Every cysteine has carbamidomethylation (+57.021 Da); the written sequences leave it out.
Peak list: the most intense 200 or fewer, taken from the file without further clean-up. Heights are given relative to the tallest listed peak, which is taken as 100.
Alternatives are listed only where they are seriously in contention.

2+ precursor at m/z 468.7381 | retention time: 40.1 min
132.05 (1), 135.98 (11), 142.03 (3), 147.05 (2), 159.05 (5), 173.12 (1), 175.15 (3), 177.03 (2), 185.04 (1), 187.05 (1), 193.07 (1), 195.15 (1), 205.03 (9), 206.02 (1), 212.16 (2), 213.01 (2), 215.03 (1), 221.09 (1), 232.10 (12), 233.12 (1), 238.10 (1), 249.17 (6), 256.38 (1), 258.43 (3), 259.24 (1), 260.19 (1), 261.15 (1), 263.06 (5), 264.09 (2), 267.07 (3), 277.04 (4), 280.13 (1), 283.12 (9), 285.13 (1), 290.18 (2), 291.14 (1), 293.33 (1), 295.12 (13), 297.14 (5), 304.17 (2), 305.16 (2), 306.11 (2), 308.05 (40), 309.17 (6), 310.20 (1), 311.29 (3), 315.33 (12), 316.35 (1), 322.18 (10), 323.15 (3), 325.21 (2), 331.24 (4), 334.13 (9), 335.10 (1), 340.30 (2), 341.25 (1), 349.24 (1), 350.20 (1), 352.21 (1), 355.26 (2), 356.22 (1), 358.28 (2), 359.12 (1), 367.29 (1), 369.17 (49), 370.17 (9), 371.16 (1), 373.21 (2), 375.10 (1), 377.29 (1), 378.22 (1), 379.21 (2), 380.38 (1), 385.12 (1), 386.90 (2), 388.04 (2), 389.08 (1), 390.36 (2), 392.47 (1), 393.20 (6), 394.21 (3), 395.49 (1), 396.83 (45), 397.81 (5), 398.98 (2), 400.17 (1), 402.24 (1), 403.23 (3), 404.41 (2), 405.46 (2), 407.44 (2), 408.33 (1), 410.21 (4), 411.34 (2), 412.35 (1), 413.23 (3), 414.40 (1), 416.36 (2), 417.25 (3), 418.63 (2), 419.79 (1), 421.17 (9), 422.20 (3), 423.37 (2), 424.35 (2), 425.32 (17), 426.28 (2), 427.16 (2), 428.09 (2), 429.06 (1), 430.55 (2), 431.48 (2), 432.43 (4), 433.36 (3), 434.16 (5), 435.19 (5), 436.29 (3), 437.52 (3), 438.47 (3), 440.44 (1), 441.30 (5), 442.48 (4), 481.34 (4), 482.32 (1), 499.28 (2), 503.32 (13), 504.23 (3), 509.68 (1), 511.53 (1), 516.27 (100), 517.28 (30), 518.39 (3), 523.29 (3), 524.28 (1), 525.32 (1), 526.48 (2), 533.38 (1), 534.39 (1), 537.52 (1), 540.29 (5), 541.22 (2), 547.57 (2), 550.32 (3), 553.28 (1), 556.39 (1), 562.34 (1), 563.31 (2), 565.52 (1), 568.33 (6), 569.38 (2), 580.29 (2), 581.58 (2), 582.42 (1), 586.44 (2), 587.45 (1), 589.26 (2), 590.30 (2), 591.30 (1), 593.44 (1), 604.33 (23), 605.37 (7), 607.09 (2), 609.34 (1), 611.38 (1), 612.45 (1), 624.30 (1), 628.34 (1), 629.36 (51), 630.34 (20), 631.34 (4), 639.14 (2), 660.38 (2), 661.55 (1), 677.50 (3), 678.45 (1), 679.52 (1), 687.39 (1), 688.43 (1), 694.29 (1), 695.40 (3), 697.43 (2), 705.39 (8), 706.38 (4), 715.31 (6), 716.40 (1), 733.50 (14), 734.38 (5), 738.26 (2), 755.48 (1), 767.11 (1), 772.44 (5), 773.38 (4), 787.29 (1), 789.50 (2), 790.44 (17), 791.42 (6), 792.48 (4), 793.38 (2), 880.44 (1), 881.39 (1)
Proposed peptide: SGYLFHGR
Match probability: 0.99
Calculated mass: 935.4613 Da
Mass error: +0.3 ppm
Cleavages seen: 7 of 7
Protein match: Large ribosomal subunit protein uL18 (rplR, Q601J8)
Protein positions: 99-106
Taxon: Mesomycoplasma hyopneumoniae
Order taken from the database: none
Labelled peaks: 516.27 y4 | 629.36 y5 | 369.17 y3 | 396.83 y6^2 | 308.05 b3 | 517.28 y4 isotope | 630.34 y5 isotope | 425.32 y7^2 | 315.33 y5^2 | 232.10 y2 | 135.98 imm Y | 421.17 b4 | 370.17 y3 isotope | 705.39 b6 | 568.33 b5 | 706.38 b6 isotope | 403.23 b4-H2O | 422.20 b4 isotope | 175.15 y1 | 550.32 b5-H2O | 569.38 b5 isotope

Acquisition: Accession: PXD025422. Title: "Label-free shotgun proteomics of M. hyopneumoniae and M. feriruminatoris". The study covers Mesomycoplasma hyopneumoniae 232 and Mycoplasma feriruminatoris. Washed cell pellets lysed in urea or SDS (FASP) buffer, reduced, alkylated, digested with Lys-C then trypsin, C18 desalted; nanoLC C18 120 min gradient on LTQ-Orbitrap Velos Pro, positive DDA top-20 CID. Recorded for this sample: strain: 232; material: cells; medium: Hayflick medium without glucose with 0.5% sodium pyruvate; time: 48 h growth. Proteins were cut into peptides with trypsin. MS/MS on LTQ Orbitrap Velos, fragmentation by CID. Fragment masses are of low resolution, good to about 0.5 m/z.